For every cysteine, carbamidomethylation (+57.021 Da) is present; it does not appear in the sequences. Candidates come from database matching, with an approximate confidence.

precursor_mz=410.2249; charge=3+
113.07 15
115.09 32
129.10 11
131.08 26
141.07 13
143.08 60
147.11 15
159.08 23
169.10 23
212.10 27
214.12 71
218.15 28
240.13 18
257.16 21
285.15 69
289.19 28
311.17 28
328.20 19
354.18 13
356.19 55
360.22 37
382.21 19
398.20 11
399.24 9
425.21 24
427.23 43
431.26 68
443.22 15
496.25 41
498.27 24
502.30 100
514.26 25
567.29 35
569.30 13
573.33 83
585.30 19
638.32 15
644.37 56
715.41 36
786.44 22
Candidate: ASAAAAAAAAAAAAAK
Confidence: 0.99
Competing matches: none close
Mods: none
Elemental formula: C51H89N17O18
Calculated mass: 1227.6571 Da
Bonds covered: 11 of 15
From protein: Homeobox protein HMX3 (HMX3, A6NHT5)
Organism: Homo sapiens
Observed mass: 1227.653 Da
Interpreted peaks: int(AA-CO) at 115.09; y1-H2O at 129.10; a2 at 131.08; b2-H2O at 141.07; int(AA) at 143.08; y1 at 147.11; b2 at 159.08; b3-H2O at 212.10; int(AAA) at 214.12; y2 at 218.15; int(AAAA) at 285.15; y3 at 289.19; b5-H2O at 354.18; y4 at 360.22; b6-H2O at 425.21; y5 at 431.26; b6 at 443.22; b7-H2O at 496.25; y6 at 502.30; b7 at 514.26; b8-H2O at 567.29; y7 at 573.33; b8 at 585.30; b9-H2O at 638.32; y8 at 644.37; y9 at 715.41; y10 at 786.44

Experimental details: Source organism: Homo sapiens. Peptides were fragmented with HCD.